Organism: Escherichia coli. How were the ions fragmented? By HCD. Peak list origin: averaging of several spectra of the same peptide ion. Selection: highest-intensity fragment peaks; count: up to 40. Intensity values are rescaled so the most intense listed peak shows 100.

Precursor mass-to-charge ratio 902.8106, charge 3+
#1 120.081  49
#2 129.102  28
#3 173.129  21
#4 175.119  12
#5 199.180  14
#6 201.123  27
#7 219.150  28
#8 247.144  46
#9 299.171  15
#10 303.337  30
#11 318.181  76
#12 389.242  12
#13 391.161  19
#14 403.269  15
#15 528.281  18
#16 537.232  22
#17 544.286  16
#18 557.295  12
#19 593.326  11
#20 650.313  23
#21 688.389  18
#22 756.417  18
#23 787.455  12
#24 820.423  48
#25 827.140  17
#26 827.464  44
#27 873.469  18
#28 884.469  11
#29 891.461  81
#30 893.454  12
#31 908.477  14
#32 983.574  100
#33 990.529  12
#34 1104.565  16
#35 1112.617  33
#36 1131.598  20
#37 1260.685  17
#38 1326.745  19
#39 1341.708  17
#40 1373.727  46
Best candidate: SLLNEIKPNGFIFENVAGLLNM[+15.9949]EK
Confidence: 90%
Modifications: oxidation on M22
Calculated mass: 2705.4098 Da
Intensity explained: 53%
Order taken from the database: S1-L2, L3-E5, I6-I12, F13-E14, G18-L19, N21-K24
Fragment ions: 120.08 [imm. F], 129.10 [y1-H2O], 173.13 [a2], 201.12 [b2], 318.18 [internal-GFI], 391.16 [internal-FEN], 537.23 [y4], 544.29 [y10-NH3^2], 557.30 [b5], 650.31 [y5], 756.42 [y7-CH4SO], 820.42 [y7], 827.46 [y8-CH4SO], 891.46 [y8], 908.48 [b16^2], 990.53 [y9], 1104.57 [y10], 1131.60 [y20-NH3^2], 1326.75 [b12]